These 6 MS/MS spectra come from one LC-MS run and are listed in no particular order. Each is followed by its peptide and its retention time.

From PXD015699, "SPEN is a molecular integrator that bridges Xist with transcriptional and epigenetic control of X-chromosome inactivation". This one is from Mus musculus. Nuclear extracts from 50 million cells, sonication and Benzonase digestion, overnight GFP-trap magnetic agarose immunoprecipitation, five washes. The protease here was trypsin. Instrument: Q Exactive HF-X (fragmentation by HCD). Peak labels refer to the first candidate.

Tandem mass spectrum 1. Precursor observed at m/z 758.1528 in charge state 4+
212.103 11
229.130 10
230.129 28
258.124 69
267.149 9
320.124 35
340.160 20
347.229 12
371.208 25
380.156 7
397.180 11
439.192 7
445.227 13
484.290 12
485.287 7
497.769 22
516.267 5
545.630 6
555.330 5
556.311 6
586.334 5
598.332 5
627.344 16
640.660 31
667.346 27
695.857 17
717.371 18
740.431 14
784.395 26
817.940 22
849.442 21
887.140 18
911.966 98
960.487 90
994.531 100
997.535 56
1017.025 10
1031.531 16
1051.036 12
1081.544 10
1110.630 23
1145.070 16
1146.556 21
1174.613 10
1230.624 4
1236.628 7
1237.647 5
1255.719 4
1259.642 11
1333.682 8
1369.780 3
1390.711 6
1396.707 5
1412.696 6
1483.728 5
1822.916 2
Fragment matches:
y6	717.37
y9	1031.53
y9(2+)	516.27
y10	1146.56
y11	1259.64
y12	1396.71
y13	1483.73
y16	1822.92
y16(2+)	911.97
y17(2+)	960.49
y17(3+)	640.66
y18(2+)	1017.03
y19(2+)	1081.54
y23(3+)	849.44
y24(3+)	887.14
b2	258.12
b3	371.21
b4	484.29
b5	555.33
b9	997.54
b10	1110.63
a2	230.13
First choice: AWLLAQGKELPPELSHLDLNSPMREGK
ID confidence: 99%
RT (min): 70.6

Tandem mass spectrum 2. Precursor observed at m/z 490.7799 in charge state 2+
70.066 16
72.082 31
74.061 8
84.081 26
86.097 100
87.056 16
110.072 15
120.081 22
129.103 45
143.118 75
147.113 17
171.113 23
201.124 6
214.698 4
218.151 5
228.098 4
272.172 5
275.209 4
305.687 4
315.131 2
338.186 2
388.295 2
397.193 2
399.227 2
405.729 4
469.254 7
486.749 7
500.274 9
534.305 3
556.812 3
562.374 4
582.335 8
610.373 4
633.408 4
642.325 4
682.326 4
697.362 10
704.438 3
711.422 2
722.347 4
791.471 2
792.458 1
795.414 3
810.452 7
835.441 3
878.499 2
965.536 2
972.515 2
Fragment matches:
y1	147.11
y5	469.25
y6	582.34
y7	697.36
y8	810.45
y8(2+)	405.73
b2	171.11
b4	399.23
y1-H2O	129.10
a2	143.12
immonium K-NH3	84.08
immonium L/I	86.10
immonium H	110.07
First choice: GLLDLGHAGK
ID confidence: 98%
RT (min): 45.3

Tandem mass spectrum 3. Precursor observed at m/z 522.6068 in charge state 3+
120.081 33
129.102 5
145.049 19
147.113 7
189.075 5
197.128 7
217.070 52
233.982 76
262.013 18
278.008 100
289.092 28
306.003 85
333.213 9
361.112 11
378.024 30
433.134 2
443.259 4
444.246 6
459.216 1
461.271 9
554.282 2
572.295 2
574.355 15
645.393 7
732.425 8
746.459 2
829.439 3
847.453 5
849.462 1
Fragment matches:
y1	147.11
y3	333.21
y4	461.27
y5	574.36
y6	645.39
y7	732.43
y8	847.45
b5	572.30
y1-H2O	129.10
y4-H2O	443.26
y4-NH3	444.25
y8-H2O	829.44
b5-H2O	554.28
immonium F	120.08
First choice: ELLESFDSALQSVK
ID confidence: 99%
RT (min): 80.1

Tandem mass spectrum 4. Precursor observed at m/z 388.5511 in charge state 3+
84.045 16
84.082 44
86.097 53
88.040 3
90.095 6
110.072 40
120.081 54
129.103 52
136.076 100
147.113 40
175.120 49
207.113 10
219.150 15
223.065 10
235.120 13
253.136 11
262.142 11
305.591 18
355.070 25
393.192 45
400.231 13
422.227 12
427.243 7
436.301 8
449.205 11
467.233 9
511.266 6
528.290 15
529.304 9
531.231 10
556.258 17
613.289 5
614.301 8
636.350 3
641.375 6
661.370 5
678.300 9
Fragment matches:
y1	175.12
y4	400.23
y5	528.29
y6	641.38
b3	422.23
b4(2+)	262.14
y5-NH3	511.27
b4-H2O(2+)	253.14
immonium Q-NH3	84.05
immonium L/I	86.10
immonium H	110.07
First choice: RQHTLQAPGR
ID confidence: 99%
RT (min): 21.1

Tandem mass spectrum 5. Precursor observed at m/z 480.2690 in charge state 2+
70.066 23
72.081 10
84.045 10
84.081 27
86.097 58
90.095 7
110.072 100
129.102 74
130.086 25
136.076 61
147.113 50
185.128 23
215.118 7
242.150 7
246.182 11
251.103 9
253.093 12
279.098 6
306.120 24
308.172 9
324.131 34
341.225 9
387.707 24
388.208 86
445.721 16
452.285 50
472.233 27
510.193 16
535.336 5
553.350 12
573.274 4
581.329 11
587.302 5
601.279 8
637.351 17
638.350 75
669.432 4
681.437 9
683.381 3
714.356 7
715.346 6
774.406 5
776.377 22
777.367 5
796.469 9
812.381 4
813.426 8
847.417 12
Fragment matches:
y1	147.11
y2	246.18
y5	553.35
y6	681.44
y6(2+)	341.23
y7	796.47
b2	279.10
b5	601.28
b6	714.36
b7	813.43
y1-H2O	129.10
y1-NH3	130.09
a2	251.10
int. GHL	308.17
immonium V	72.08
immonium K-NH3	84.08
immonium L/I	86.10
immonium H	110.07
immonium Y	136.08
First choice: YDKGHLVK
ID confidence: 99%
RT (min): 19.7

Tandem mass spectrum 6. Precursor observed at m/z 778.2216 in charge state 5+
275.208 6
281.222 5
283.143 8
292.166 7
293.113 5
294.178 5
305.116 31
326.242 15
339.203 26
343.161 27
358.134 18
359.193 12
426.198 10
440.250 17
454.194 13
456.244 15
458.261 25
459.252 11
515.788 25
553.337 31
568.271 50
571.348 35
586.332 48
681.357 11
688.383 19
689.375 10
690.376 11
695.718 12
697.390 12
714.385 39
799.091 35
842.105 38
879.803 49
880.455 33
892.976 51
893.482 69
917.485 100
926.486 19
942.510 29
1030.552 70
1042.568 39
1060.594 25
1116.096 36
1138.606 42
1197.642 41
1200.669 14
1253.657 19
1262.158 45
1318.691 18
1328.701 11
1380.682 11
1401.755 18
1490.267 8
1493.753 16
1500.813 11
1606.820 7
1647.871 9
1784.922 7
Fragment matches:
y2	275.21
y5	688.38
y8	917.49
y8(2+)	459.25
y9	1030.55
y9(2+)	515.79
y11	1200.67
y13	1401.76
y14	1500.81
y15	1647.87
y16	1784.92
y16(2+)	892.98
y17(2+)	942.51
y19(2+)	1042.57
y20(2+)	1116.10
y21(2+)	1197.64
y22(2+)	1262.16
y23(2+)	1318.69
b3	326.24
b6	571.35
b11	1138.61
y22-NH3(2+)	1253.66
b6-H2O	553.34
int. EY	293.11
int. PIQ	339.20
int. NDL	343.16
int. QND	358.13
int. ISGT	359.19
int. TPIQ	440.25
int. NDLL	456.24
int. PIQND	568.27
int. PIQNDL	681.36
y16(2+) 13C	893.48
First choice: VLISGTPIQNDLLEYFSLVHFVNSGILGTAHEFKK
ID confidence: 99%
RT (min): 101.4